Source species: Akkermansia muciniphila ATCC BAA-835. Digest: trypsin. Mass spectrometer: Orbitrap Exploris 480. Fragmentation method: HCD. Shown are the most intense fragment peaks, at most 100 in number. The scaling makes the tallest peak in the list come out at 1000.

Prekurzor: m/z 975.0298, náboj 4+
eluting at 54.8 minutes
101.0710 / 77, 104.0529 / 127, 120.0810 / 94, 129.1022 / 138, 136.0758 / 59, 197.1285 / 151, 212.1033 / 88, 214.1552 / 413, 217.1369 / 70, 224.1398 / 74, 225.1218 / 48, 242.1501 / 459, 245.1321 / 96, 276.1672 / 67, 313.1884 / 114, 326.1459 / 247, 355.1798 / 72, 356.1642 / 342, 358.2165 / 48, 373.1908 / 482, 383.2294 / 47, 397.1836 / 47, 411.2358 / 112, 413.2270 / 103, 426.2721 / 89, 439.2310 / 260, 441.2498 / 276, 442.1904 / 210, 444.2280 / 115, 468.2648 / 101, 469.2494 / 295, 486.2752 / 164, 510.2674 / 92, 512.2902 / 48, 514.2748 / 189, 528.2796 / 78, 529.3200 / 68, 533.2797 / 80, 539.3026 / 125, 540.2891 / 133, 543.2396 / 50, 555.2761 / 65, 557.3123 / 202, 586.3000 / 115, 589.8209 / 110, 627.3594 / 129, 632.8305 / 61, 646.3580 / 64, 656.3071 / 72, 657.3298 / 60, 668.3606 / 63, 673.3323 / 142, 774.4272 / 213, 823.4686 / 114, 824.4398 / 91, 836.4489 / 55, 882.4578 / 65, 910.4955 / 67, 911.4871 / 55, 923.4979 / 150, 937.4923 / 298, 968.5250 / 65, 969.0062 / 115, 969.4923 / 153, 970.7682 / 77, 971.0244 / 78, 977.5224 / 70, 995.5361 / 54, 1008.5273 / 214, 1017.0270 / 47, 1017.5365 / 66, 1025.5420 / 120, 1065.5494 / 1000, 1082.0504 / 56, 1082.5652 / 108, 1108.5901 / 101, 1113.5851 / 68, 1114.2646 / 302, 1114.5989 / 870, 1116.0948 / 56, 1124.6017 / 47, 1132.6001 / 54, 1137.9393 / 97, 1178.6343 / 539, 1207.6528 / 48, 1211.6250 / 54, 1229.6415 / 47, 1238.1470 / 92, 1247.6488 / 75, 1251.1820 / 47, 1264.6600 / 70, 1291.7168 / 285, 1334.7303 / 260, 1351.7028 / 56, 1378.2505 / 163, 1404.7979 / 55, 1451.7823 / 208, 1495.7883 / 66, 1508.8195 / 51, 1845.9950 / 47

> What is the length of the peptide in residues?
It contains 36 residues.

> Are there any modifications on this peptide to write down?
No, nothing to report.

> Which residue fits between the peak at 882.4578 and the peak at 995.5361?
Spacing 113.0783 -> leucine or isoleucine (L/I), residue mass 113.0841.

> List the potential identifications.
QLMLAPNNIFSPASGKPIATPTQDIILGAYFLTHTR
ID confidence: high, 99%

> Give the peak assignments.
101.0710 a1
104.0529 M immonium
120.0810 F immonium
136.0758 Y immonium
212.1033 PN internal
214.1552 a2
217.1369 LM-CO internal
224.1398 b2-H2O
225.1218 b2-NH3
242.1501 b2
245.1321 LM internal
276.1672 y2
326.1459 PNN internal
355.1798 b3-H2O
356.1642 b3-NH3
358.2165 LML internal
373.1908 b3
383.2294 PIAT internal
397.1836 APNN internal
413.2270 y3
439.2310 PNNI internal
441.2498 PASGK internal
468.2648 b4-H2O
469.2494 y7++
486.2752 b4
514.2748 y4
529.3200 a5
533.2797 y9++
539.3026 b5-H2O
540.2891 b5-NH3
555.2761 PTQDI internal
557.3123 b5
586.3000 PNNIF internal
589.8209 y10++
627.3594 y5
646.3580 y11++
668.3606 PTQDII internal
673.3323 PNNIFS internal
774.4272 y6
882.4578 b8
923.4979 y16++
937.4923 y7
970.7682 precursor-NH3++++
971.0244 precursor-NH3++++ 13C
977.5224 b9-H2O
995.5361 b9
1008.5273 y8
1065.5494 y9
1114.2646 y31+++
1114.5989 y31+++ 13C
1124.6017 b10-H2O
1137.9393 y32+++
1178.6343 y10
1211.6250 b11-H2O
1229.6415 b11
1238.1470 b24-H2O++
1291.7168 y11
1334.7303 y25++
1378.2505 y26++
1404.7979 y12
1451.7823 y27++
1845.9950 y16

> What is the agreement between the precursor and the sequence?
m/z (calc) = 975.0237; error = +6.2 ppm.

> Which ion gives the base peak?
m/z 1065.5494 is y9: the last 9 residues (GAYFLTHTR), charge 1+.

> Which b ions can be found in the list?
b2, b3, b4, b5, b8, b9 and b11.

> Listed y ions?
y2, y3, y4, y5, y6, y7, y8, y9, y10, y11, y12, y16, y25, y26, y27, y31 and y32.